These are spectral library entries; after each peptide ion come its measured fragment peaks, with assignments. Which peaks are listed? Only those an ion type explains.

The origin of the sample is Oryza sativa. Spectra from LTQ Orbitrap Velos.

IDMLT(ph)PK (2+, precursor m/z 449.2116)
101.108 [5] = imm(K),
104.054 [5] = imm(M),
129.103 [34] = y1-18,
130.087 [22] = y1-17,
147.113 [44] = y1,
201.123 [10] = a2,
211.108 [11] = b2-18,
226.155 [20] = y2-18,
244.166 [100] = y2,
425.182 [9] = y3
Probability: 99%